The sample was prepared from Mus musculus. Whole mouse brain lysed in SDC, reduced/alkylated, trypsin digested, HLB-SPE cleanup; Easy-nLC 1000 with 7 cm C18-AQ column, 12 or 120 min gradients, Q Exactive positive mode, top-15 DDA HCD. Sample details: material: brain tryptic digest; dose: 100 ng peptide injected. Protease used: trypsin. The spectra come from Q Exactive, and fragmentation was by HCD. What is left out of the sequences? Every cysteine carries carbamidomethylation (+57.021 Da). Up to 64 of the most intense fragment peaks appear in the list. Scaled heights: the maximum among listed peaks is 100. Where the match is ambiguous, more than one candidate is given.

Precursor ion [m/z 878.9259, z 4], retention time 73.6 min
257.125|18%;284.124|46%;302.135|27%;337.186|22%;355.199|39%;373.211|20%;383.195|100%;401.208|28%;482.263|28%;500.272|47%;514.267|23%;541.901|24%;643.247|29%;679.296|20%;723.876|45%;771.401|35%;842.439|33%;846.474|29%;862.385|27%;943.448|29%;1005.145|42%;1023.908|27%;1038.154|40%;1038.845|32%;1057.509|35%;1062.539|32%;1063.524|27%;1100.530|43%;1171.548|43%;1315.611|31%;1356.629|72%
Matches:
1) EATVVGQAEEATVDRAEEATVGQAEEATVGHTEK [fairly confident, 90%]
Modifications: none; Molecular formula: C144H234N42O60; Theoretical neutral mass: 3511.6550 Da; Error: +5.5 ppm; Explained intensity: 62%; Bonds covered: 10 of 33; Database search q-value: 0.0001; Source protein: A-kinase anchor protein 5 (Akap5, D3YVF0); Taxon: Mus musculus; Observed mass: 3511.674 Da
Peak assignments: y4 at 514.27, y7 at 771.40, y8 at 842.44, y10 at 1100.53, y11 at 1171.55, y13 at 1356.63, y29+++ at 1005.15, y30+++ at 1038.15, b3 at 302.14, b4 at 401.21, b5 at 500.27, b18++ at 943.45, b3-H2O at 284.12, b4-H2O at 383.20, b5-H2O at 482.26, a4 at 373.21, int. GQA at 257.13